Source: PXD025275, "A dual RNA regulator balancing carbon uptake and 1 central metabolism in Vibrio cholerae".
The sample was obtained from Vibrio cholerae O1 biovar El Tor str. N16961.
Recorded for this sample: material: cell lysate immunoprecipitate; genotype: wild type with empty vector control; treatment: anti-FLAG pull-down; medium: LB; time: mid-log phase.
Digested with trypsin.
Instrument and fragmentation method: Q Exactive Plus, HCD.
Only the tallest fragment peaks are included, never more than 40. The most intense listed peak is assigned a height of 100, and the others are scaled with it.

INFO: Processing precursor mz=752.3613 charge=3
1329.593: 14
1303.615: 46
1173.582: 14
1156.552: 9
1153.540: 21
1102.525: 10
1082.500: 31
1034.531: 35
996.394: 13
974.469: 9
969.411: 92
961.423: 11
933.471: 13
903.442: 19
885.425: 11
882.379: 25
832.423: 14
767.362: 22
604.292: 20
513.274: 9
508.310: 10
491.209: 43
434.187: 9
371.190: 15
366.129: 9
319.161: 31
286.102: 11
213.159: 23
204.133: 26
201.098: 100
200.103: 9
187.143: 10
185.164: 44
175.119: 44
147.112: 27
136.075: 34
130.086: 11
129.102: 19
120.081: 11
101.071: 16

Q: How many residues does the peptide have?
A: Length: 23 residues.

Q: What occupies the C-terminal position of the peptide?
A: Lysine, K.

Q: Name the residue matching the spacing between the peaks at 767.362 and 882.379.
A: The interval measures 115.017 and matches aspartate (D), residue mass 115.027.

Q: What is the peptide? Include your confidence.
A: VIGTATSESGAQAISDYLGDN[+0.9840]GK 99%

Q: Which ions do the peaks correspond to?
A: y_9+ 969.411, a_2+ 185.164, y_5+ 491.209, Imm-Y 136.075, y_3+ 319.161, y_10+ 1082.500, y_1+ 147.112, y_2+ 204.133, y_8+ 882.379, b_2+ 213.159, y_7+ 767.362, y_11+ 1153.540, y_6+ 604.292, y_1-H2O+ 129.102, b_10+ 903.442, Imm-Q 101.071, b_13+ 1173.582, y_1-NH3+ 130.086, b_10-H2O+ 885.425, b_12+ 1102.525, y_4+ 434.187, b_13-NH3+ 1156.552, b_11+ 974.469, SDY internal 366.129, AQ internal 200.103